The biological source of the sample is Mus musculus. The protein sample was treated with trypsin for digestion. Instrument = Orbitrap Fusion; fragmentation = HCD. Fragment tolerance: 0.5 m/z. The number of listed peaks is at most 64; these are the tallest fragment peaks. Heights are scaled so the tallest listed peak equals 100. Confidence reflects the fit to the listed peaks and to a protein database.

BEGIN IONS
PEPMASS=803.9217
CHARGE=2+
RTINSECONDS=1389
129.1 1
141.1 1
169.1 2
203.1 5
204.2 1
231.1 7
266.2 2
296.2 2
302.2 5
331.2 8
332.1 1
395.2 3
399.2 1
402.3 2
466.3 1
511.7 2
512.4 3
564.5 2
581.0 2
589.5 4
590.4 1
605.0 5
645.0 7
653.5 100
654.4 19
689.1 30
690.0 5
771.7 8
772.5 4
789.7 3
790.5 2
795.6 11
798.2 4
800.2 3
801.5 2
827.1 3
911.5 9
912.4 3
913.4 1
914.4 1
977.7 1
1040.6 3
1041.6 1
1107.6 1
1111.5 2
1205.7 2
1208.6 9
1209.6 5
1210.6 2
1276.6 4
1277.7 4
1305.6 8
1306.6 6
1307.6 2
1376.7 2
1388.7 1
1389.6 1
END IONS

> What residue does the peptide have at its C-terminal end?
Lysine (K).

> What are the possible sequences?
MVAPPAEPARQQPSK
Confidence in the match: 99%

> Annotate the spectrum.
653.5	y12++
689.1	y13++
795.6	prec-NH3++
911.5	y8
1208.6	y11
1305.6	y12
331.2	y3
231.1	b2
1306.6	y12 isotope
203.1	a2
302.2	b3
605.0	y11++
1209.6	y11 isotope
1276.6	b12
1277.7	b12 isotope
912.4	y8 isotope
1040.6	y9
511.7	y9-H2O++
399.2	b4
1041.6	y9 isotope
129.1	y1-H2O

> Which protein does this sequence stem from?
LIM domain-binding protein 1 (Ldb1, P70662), residues 281 to 295.

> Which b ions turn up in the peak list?
b2, b3, b4 and b12.

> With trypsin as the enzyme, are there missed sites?
missed=1; after R10.